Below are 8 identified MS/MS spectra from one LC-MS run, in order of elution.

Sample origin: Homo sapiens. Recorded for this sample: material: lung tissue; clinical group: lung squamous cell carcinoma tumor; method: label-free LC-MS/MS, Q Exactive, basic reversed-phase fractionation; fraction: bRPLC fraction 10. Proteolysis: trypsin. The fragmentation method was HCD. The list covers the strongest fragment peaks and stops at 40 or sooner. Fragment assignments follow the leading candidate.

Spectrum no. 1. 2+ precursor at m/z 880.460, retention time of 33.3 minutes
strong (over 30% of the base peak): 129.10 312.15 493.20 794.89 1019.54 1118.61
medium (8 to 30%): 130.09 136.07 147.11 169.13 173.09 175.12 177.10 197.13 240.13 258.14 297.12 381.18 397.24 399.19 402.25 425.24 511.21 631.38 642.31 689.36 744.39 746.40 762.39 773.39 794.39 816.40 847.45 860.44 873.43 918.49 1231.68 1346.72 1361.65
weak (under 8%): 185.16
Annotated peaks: 147.11 is y1, 631.38 is y5, 746.40 is y6, 847.45 is y7, 918.49 is y8, 1019.54 is y9, 1118.61 is y10, 1231.68 is y11, 1346.72 is y12, 642.31 is b6, 129.10 is y1-H2O, 130.09 is y1-NH3, 258.14 is y2-H2O, 297.12 is b3-H2O, 511.21 is b5-H2O, 312.15 is internal PVD, 399.19 is internal SPVD, 425.24 is internal PVDL
Candidate: [Carbamyl]-SSPVDLVTATDQKVEK [0.99]
Chemical formula: C74H126N20O29 | Species: Homo sapiens

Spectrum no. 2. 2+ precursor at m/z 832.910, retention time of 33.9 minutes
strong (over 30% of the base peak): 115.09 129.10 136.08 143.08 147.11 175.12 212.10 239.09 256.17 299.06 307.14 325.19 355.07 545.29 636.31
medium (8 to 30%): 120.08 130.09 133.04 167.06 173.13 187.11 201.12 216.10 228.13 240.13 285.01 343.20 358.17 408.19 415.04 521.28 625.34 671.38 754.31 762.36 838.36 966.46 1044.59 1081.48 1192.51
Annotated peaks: 147.11 is y1, 307.14 is y2, 408.19 is y3, 521.28 is y4, 636.31 is y5, 838.36 is y7, 966.46 is y8, 1081.48 is y9, 143.08 is b1, 256.17 is b2, 343.20 is b3, 129.10 is y1-H2O, 130.09 is y1-NH3, 1192.51 is y10-NH3, 325.19 is b3-H2O, 115.09 is a1, 173.13 is internal LS-CO, 201.12 is internal LS, 133.04 is imm. C(cam)
Candidate: [Carbamyl]-VLSLQDKSDDLTC[Carbamidomethyl]K [0.99]
Chemical formula: C68H117N19O27S | Species: Homo sapiens

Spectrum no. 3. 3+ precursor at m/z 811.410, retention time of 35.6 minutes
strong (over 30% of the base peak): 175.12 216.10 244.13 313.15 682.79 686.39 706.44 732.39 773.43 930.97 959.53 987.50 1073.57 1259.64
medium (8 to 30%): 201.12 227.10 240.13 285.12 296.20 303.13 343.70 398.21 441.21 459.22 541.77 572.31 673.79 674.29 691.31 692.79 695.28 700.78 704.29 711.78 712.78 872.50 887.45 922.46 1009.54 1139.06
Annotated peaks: 175.12 is y1, 686.39 is y7, 343.70 is y7^2, 773.43 is y8, 872.50 is y9, 959.53 is y10, 1073.57 is y11, 1259.64 is y12, 887.45 is y17^2, 930.97 is y18^2, 987.50 is y19^2, 244.13 is b2, 459.22 is b4, 572.31 is b5, 313.15 is b3-H2O, 441.21 is b4-H2O, 201.12 is internal IS, 216.10 is internal SQ, 285.12 is internal SSQ-H2O, 303.13 is internal SSQ
Candidate: [Carbamyl]-LSSQISAGEEKWNSVSPASAGKR [0.99]
Chemical formula: C102H166N32O37 | Species: Homo sapiens

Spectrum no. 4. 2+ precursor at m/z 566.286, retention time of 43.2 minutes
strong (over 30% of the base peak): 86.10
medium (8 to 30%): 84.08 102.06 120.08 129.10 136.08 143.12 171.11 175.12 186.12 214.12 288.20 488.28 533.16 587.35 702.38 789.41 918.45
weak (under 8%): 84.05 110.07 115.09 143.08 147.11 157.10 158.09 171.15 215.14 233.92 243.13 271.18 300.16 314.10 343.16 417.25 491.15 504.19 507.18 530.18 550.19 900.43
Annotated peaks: 175.12 is y1, 288.20 is y2, 417.25 is y3, 488.28 is y4, 587.35 is y5, 702.38 is y6, 789.41 is y7, 918.45 is y8, 214.12 is b2, 343.16 is b3, 158.09 is y1-NH3, 271.18 is y2-NH3, 900.43 is y8-H2O, 186.12 is a2, 143.12 is internal VA-CO, 171.11 is internal VA, 215.14 is internal LE-CO, 243.13 is internal LE, 300.16 is internal VAE, 84.05 is imm. E-H2O, 86.10 is imm. L/I, 102.06 is imm. E
Candidate: [Carbamyl]-GLESDVAELR [0.99]
Chemical formula: C46H78N14O19 | Species: Homo sapiens

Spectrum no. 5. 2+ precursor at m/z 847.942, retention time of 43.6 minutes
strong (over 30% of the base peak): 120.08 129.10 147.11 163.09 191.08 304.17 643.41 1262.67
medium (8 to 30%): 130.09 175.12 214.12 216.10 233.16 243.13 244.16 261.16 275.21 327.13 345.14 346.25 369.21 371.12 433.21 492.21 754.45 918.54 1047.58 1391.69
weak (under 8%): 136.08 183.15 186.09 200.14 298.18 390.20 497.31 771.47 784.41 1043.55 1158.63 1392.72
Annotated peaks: 147.11 is y1, 275.21 is y2, 346.25 is y3, 643.41 is y6, 771.47 is y7, 918.54 is y8, 1047.58 is y9, 1262.67 is y11, 191.08 is b1, 304.17 is b2, 433.21 is b3, 129.10 is y1-H2O, 130.09 is y1-NH3, 754.45 is y7-NH3, 163.09 is a1, 200.14 is internal AK, 216.10 is internal SQ, 243.13 is internal LE, 298.18 is internal PSI, 327.13 is internal ESQ-H2O, 345.14 is internal ESQ, 369.21 is internal PSIA, 492.21 is internal SQEF, 497.31 is internal PSIAK, 120.08 is imm. F
Candidate: [Carbamyl]-FLESQEFQPSIAKK [0.99]
Chemical formula: C77H119N19O24 | Species: Homo sapiens

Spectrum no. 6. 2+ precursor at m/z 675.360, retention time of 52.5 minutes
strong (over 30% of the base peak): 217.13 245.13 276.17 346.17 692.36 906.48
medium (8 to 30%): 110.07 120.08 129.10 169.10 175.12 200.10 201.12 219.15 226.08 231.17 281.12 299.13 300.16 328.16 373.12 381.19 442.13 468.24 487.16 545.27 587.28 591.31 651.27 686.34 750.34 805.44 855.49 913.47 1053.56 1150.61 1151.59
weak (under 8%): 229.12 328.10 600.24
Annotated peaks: 175.12 is y1, 276.17 is y2, 591.31 is y5, 692.36 is y6, 805.44 is y7, 906.48 is y8, 1053.56 is y9, 1150.61 is y10, 200.10 is b2, 545.27 is b5, 201.12 is internal TV, 217.13 is internal PF-CO, 245.13 is internal PF, 328.16 is internal PFT-H2O, 346.17 is internal PFT, 120.08 is imm. F
Candidate: [Carbamyl]-GVPFTLTTVDTR [0.99]
Chemical formula: C59H96N16O20 | Species: Homo sapiens

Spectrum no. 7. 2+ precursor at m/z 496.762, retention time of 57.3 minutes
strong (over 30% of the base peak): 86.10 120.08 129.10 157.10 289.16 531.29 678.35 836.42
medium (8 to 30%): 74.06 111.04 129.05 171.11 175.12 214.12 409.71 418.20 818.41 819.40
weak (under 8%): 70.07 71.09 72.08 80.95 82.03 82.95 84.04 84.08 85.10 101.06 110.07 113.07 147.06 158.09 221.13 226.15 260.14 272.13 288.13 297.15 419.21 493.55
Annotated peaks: 175.12 is y1, 289.16 is y2, 418.20 is y3, 531.29 is y4, 678.35 is y5, 836.42 is y7, 157.10 is b1, 214.12 is b2, 818.41 is b7, 158.09 is y1-NH3, 272.13 is y2-NH3, 819.40 is y7-NH3, 409.71 is y7-H2O^2, 297.15 is b3-H2O, 129.10 is a1, 74.06 is imm. T, 84.04 is imm. E-H2O, 86.10 is imm. L/I, 120.08 is imm. F
Candidate: [Carbamyl]-LGTFLENR [0.99]
Chemical formula: C43H69N13O14 | Species: Homo sapiens

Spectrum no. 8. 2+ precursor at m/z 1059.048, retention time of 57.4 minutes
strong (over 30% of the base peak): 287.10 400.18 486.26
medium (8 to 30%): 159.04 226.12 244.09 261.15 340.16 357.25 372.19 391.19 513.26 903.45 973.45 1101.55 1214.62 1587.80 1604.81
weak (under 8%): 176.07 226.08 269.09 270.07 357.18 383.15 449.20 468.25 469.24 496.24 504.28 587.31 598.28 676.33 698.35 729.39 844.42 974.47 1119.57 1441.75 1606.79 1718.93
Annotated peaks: 261.15 is y2, 486.26 is y4, 587.31 is y5, 844.42 is y7, 973.45 is y8, 1101.55 is y9, 1214.62 is y10, 1441.75 is y12, 1604.81 is y13, 159.04 is b1, 287.10 is b2, 400.18 is b3, 513.26 is b4, 676.33 is b5, 903.45 is b7, 468.25 is y4-H2O, 469.24 is y4-NH3, 1587.80 is y13-NH3, 269.09 is b2-H2O, 270.07 is b2-NH3, 383.15 is b3-NH3, 496.24 is b4-NH3, 372.19 is a3, 226.12 is internal PQ, 340.16 is internal PQN, 391.19 is internal IYN, 504.28 is internal LIYN
Candidate: [Carbamyl]-DQLIYNLLKEEQTPQNK [0.99]
Chemical formula: C92H149N25O32 | Species: Homo sapiens